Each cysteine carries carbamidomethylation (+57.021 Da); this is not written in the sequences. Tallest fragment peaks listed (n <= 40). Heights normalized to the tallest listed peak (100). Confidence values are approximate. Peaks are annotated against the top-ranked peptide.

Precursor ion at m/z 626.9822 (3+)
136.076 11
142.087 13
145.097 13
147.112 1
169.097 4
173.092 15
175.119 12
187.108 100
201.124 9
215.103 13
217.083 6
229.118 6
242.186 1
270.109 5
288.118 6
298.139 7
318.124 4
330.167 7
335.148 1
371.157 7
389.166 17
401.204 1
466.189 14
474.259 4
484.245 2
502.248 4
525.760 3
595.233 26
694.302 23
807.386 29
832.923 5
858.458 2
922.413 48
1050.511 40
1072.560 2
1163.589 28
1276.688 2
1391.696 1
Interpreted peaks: 187.108 (a2); 922.413 (y7); 1050.511 (y8); 807.386 (y6); 1163.589 (y9); 595.233 (y4); 694.302 (y5); 389.166 (int TATD); 173.092 (int TA); 466.189 (y3); 215.103 (b2); 145.097 (int TA-28); 175.119 (y1); 201.124 (int VT); 330.167 (int TDI); 298.139 (b3-18); 288.118 (int ATD); 217.083 (int TD); 229.118 (int DI); 832.923 (y14^2+); 270.109 (int ATD-18); 318.124 (y2-17); 525.760 (y8^2+); 1276.688 (y10); 1072.560 (b10); 242.186 (int LK); 1391.696 (y11); 335.148 (y2); 401.204 (int ATDI)
Top hit: DVTATDILKDLVEMCR (very strong, 99%)
PTMs: only the fixed ones | Calculated monoisotopic mass: 1877.9227 Da | Precursor error: +1.1 ppm | Bond coverage: 12 of 15 | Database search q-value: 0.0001

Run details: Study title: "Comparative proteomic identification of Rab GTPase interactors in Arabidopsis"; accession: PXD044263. Species of origin: Arabidopsis thaliana. Sample details: strain: Col-0; material: roots; treatment: naphthyl acetic acid; dose: 5 µM; time: 3 days after treatment (17 days growth); medium: 0.3x Murashige and Skoog, 1% sucrose, liquid; extract: anti-GFP co-immunoprecipitation of crosslinked microsomes. Digest: trypsin. Instrument: Q Exactive.